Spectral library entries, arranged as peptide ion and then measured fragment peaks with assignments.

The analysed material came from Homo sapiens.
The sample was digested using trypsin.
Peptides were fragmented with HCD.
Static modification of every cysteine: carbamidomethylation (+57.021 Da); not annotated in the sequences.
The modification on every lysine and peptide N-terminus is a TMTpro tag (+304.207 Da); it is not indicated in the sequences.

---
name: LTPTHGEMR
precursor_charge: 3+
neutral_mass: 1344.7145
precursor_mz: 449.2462
ms2:
  110.071: 8968  # immonium H
  110.076: 387
  112.087: 496  # immonium R-17
  115.087: 552
  120.081: 2347
  136.075: 495
  156.077: 437
  158.092: 854  # y1-17
  167.092: 390
  171.113: 525
  175.119: 4765  # y1
  195.088: 644
  209.654: 400
  210.153: 566
  211.660: 557
  212.159: 497
  227.755: 392
  230.172: 1047
  232.141: 964
  232.177: 376
  233.181: 650
  239.114: 390
  289.132: 445  # y2-17
  305.216: 2380  # tag ion
  306.159: 2105  # y2
  312.166: 391
  315.146: 1638  # y5^2
  323.226: 579
  324.130: 397  # int(HGE)
  329.193: 7039
  362.237: 6271
  376.253: 531
  390.305: 930  # a1
  392.249: 610
  404.228: 554
  404.286: 493
  418.300: 6137  # b1
  421.274: 10000
  431.259: 789
  451.322: 2905
  461.342: 4937
  462.309: 432
  475.321: 670
  487.322: 854
  492.224: 3683  # y4
  501.337: 1095  # b2-18
  519.348: 3828  # b2
  599.288: 480
  629.281: 2211  # y5
  717.447: 794  # b4
  730.330: 1074  # y6
  735.402: 673
  736.403: 939
  736.472: 1258
  737.396: 1159
  740.411: 529
  740.483: 481
  741.416: 675
  741.481: 633
  742.418: 689
  742.494: 921
  743.486: 509
  827.380: 1335  # y7
  928.431: 374  # y8
ID confidence: 0.99

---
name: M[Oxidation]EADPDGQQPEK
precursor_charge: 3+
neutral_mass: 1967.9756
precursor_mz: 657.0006
ms2:
  110.071: 543
  136.076: 3652
  169.061: 408
  175.119: 461
  181.097: 464
  185.092: 548  # int(DP-28)
  186.087: 832  # int(GQ)
  199.108: 650
  209.093: 665
  213.087: 2886  # int(DP)
  230.172: 1182
  233.181: 409
  240.098: 430
  269.124: 1136
  270.109: 887  # int(PDG)
  287.135: 1400
  297.120: 415
  305.216: 1506  # tag ion
  323.226: 1564
  328.113: 399  # int(DPD)
  339.213: 1923  # y3^2
  362.237: 473
  380.157: 912
  388.290: 798
  394.238: 961  # y4-18^2
  398.167: 1409  # int(PDGQ)
  415.193: 315
  421.274: 430
  449.269: 1708
  451.323: 4202  # y1
  452.254: 945  # b1
  491.189: 316
  517.298: 540  # b2-64
  526.226: 441  # int(PDGQQ)
  539.329: 983
  562.357: 747  # y2-18
  580.366: 2793  # y2
  581.295: 1537  # b2
  588.334: 675  # b3-64
  612.331: 431
  652.332: 1305  # b3
  669.354: 770
  676.409: 334
  677.418: 10000  # y3
  685.351: 317
  703.361: 6431  # b4-64
  749.348: 577  # b4-18
  767.359: 7935  # b4
  776.389: 316
  787.468: 329  # y4-18
  788.451: 1057  # y4-17
  915.440: 1130  # b6-64
  972.457: 452  # b7-64
  979.437: 854  # b6
  989.493: 325
  1036.461: 576  # b7
  1100.522: 560  # b8-64
  1152.636: 443
  1153.619: 576
  1154.600: 429
  1156.620: 458
  1158.628: 576
  1159.617: 480
  1164.520: 350  # b8
ID confidence: 0.99